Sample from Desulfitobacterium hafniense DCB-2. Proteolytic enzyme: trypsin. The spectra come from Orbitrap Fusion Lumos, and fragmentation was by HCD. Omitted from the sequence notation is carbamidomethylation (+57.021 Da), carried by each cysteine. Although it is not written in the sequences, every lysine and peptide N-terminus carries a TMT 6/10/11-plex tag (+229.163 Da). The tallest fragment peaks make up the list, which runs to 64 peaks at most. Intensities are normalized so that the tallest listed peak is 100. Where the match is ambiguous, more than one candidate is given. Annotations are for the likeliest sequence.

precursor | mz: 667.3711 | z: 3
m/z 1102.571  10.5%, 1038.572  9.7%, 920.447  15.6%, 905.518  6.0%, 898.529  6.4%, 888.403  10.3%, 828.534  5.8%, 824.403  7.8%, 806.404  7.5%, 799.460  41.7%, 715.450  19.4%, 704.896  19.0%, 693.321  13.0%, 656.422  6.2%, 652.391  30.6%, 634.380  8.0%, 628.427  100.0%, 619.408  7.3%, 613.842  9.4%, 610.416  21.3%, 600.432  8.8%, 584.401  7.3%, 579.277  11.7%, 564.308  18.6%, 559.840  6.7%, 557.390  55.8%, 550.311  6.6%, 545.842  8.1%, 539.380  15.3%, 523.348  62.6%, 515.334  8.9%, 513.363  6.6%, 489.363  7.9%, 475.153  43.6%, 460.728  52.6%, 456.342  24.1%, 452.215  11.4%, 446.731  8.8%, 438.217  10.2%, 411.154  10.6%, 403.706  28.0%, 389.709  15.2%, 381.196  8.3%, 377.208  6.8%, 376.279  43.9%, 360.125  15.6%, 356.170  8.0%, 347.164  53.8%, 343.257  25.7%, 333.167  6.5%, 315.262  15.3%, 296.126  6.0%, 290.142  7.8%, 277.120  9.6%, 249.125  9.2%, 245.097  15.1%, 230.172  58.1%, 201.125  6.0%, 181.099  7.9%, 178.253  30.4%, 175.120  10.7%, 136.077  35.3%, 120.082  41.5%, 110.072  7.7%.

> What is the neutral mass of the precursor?
Neutral mass = 3 × (m/z − 1.00728) = 1999.091 Da.

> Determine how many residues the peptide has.
13 residues in total.

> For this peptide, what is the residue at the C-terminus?
Residue: lysine (K).

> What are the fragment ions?
| m/z | ion |
|---|---|
| 376.279 | y1 +K |
| 523.348 | y2 +F |
| 652.391 | y3 +E |
| 799.460 | y4 +F |
| 898.529 | y5 +V |
| 343.257 | b1 +I |
| 456.342 | b2 +L |
| 557.390 | b3 +T |
| 628.427 | b4 +A |
| 1102.571 | b8 |
| 634.380 | y3-H2O |
| 539.380 | b3-H2O |
| 610.416 | b4-H2O |
| 1038.572 | b8-CH4SO |
| 315.262 | a1 |
| 600.432 | a4 |
| 245.097 | int PM(ox) |
| 249.125 | int FE-CO |
| 277.120 | int FE |
| 360.125 | int PM(ox)D |
| 475.153 | int PM(ox)DD |
| 120.082 | imm. F |
| 230.172 | tag ion |

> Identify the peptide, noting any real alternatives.
1. ILTAPM(ox)DDVFEFK	85%
2. ILTAP(ox)MDDVFEFK	15%

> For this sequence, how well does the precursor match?
With a calculated m/z of 667.3653, the error comes to +8.6 ppm.

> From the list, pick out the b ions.
b1, b2, b3, b4 and b8.

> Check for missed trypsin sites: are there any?
None.

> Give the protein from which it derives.
Formylmethanofuran dehydrogenase subunit E region (Dhaf_0346, B8G1P0), residues 112 to 124.